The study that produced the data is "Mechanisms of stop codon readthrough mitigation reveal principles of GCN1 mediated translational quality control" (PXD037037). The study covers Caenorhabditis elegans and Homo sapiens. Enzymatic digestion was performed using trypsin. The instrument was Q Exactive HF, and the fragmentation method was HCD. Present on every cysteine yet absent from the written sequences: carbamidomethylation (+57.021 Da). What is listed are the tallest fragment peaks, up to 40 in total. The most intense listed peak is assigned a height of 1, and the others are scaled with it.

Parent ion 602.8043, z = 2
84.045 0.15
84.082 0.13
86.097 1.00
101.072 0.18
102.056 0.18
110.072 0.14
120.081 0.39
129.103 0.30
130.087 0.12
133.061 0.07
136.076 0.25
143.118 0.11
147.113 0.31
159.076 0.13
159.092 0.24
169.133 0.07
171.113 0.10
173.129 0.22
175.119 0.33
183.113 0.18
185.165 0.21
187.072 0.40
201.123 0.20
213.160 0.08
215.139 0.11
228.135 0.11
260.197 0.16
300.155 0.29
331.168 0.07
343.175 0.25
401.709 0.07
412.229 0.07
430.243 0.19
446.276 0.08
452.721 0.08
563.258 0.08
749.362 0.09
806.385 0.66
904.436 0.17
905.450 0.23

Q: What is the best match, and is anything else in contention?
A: GELVGSVCLDR 99%

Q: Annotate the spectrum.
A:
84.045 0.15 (Imm-E-18)
84.082 0.13 (?)
86.097 1.00 (Imm-L/I)
101.072 0.18 (?)
102.056 0.18 (Imm-E)
110.072 0.14 (?)
120.081 0.39 (?)
129.103 0.30 (?)
130.087 0.12 (?)
133.061 0.07 (?)
136.076 0.25 (?)
143.118 0.11 (?)
147.113 0.31 (?)
159.076 0.13 (a2)
159.092 0.24 (?)
169.133 0.07 (?)
171.113 0.10 (?)
173.129 0.22 (?)
175.119 0.33 (y1)
183.113 0.18 (?)
185.165 0.21 (?)
187.072 0.40 (b2)
201.123 0.20 (?)
213.160 0.08 (?)
215.139 0.11 (?)
228.135 0.11 (?)
260.197 0.16 (?)
300.155 0.29 (b3)
331.168 0.07 (?)
343.175 0.25 (?)
401.709 0.07 (?)
412.229 0.07 (?)
430.243 0.19 (?)
446.276 0.08 (?)
452.721 0.08 (?)
563.258 0.08 (y4)
749.362 0.09 (y6)
806.385 0.66 (y7)
904.436 0.17 (?)
905.450 0.23 (y8)